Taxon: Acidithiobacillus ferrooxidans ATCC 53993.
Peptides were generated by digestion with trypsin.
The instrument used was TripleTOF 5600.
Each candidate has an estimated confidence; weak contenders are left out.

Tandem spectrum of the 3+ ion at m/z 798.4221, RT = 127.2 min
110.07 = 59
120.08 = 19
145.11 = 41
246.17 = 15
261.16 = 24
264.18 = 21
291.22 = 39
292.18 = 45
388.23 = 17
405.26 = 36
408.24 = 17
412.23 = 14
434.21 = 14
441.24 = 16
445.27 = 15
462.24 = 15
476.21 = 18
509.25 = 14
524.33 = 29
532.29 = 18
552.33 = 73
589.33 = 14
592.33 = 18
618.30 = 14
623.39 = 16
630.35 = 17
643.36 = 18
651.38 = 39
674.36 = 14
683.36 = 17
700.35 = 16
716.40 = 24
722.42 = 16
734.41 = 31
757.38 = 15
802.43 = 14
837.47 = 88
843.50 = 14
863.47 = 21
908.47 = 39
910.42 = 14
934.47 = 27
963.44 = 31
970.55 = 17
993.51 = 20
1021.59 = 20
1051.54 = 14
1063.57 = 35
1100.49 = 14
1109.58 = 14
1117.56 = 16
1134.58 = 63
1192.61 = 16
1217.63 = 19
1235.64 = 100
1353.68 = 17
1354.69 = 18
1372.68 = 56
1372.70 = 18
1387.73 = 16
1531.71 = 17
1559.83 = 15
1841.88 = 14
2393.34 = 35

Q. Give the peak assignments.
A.
291.22  y1
863.47  y6
1063.57  y8
532.29  y8++
1134.58  y9
1235.64  y10
1372.70  y11
1051.54  y18++
292.18  b1
405.26  b2
552.33  b3
722.42  b5
837.47  b6
1021.59  b8
630.35  b10++
1117.56  y9-NH3
1217.63  y10-H2O
1354.69  y11-H2O
264.18  a1
524.33  a3
261.16  int LF
110.07  immonium H
120.08  immonium F
145.11  whole tag

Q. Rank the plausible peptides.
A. [iTRAQ4plex]-FLFVADAIHTAEAETGERK[iTRAQ4plex]
Assignment confidence: near certain

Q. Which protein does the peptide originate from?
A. Ribulose bisphosphate carboxylase large chain 1 (cbbL1, P0C916), residues 211 to 229; number of other genes with the same peptide: 1.